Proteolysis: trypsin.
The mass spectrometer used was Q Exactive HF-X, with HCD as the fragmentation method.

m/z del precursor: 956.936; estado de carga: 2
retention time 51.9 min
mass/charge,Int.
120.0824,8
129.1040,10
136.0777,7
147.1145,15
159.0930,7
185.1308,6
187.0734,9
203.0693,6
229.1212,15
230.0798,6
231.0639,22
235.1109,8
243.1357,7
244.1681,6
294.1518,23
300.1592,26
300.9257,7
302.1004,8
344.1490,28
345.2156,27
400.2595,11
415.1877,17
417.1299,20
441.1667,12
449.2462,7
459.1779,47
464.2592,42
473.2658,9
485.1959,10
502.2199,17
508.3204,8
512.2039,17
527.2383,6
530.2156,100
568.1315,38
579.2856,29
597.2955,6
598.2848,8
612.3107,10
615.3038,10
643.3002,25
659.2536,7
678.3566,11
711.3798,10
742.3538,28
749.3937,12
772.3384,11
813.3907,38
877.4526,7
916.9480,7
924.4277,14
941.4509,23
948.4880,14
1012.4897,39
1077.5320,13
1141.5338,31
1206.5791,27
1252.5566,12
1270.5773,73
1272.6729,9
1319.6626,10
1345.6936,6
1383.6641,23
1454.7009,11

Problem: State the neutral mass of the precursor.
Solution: Using (m/z − 1.00728) × 2, the mass is 1911.857 Da.

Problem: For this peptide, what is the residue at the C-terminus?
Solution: Lysine, symbol K.

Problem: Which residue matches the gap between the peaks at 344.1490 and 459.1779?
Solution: The gap equals 115.0289 and corresponds to aspartate (D), which has a residue mass of 115.0269.

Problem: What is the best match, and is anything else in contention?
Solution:
1) DDLDAIEEAQAYDGLM(ox)K - high, 99%

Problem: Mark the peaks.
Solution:
  129.1040 y1-H2O
  136.0777 immonium Y
  147.1145 y1
  185.1308 int(AI)
  187.0734 int(DA)
  203.0693 a2
  229.1212 int(DL)
  231.0639 b2
  235.1109 int(AY)
  243.1357 int(IE)
  294.1518 y2
  300.1592 int(LDA)
  344.1490 b3
  400.2595 y4-CH4SO
  415.1877 int(DLDA)
  441.1667 b4-H2O
  459.1779 b4
  464.2592 y4
  502.2199 a5
  512.2039 b5-H2O
  530.2156 b5
  579.2856 y5
  615.3038 a6
  643.3002 b6
  678.3566 y6-CH4SO
  742.3538 y6
  749.3937 y7-CH4SO
  772.3384 b7
  813.3907 y7
  877.4526 y8-CH4SO
  924.4277 y8-NH3
  941.4509 y8
  948.4880 y9-CH4SO
  1012.4897 y9
  1077.5320 y10-CH4SO
  1141.5338 y10
  1206.5791 y11-CH4SO
  1252.5566 y11-H2O
  1270.5773 y11
  1319.6626 y12-CH4SO
  1383.6641 y12
  1454.7009 y13

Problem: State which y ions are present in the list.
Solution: y1, y2, y4, y5, y6, y7, y8, y9, y10, y11, y12 and y13.

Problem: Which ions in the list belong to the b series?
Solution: b2, b3, b4, b5, b6 and b7.

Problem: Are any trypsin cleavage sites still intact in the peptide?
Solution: It has none.

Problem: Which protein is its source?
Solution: ParB/RepB/Spo0J family partition protein (KII88_02680, A0AB35FYL5, Leuconostoc gelidum), residues 135 to 151 (not unique: other genes encoding it, 1).